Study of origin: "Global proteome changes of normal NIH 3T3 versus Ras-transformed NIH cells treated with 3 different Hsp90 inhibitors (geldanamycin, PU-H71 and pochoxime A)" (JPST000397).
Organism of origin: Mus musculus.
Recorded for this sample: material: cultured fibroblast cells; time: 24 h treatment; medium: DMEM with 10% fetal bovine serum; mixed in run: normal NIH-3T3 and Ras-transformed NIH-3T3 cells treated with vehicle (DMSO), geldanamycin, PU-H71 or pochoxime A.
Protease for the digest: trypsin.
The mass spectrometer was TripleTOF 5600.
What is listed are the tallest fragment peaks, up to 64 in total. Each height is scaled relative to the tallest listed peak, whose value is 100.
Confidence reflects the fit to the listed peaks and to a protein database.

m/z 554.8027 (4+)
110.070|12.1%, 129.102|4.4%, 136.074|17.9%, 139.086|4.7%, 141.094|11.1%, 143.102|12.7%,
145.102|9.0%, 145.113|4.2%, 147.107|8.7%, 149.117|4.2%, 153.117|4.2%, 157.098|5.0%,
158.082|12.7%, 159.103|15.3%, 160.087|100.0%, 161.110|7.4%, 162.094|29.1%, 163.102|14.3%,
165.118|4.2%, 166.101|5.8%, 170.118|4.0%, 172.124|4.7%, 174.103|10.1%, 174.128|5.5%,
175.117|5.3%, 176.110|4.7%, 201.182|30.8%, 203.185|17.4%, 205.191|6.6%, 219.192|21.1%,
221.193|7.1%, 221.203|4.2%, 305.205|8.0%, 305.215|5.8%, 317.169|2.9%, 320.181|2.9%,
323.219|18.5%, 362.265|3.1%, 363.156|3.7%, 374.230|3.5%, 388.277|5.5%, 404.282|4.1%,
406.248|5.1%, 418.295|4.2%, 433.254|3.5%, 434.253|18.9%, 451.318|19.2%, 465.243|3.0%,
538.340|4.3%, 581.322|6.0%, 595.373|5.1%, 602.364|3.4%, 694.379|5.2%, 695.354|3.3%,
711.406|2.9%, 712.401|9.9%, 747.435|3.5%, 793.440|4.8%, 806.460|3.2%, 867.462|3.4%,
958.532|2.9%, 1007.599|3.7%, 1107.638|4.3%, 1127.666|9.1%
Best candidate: (+304.21)-EFNK(+304.21)YDTDGSK(+304.21) [confident]
Intensity explained: 16%; Bond coverage: 7 of 10; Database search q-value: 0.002; Protein match: Actin-related protein 3 (Actr3, Q99JY9); Protein positions: 241-251; Precursor neutral mass: 2215.182 Da; Residues the ladder does not order: Y5-D8
Explained peaks:
Y immonium: 136.074
b1+: 434.253
y1+: 451.318
y2+: 538.340
b2+: 581.322
y3+: 595.373
b6-H2O++: 694.379
b3+: 695.354
y5-H2O+: 793.440
b4+: 1127.666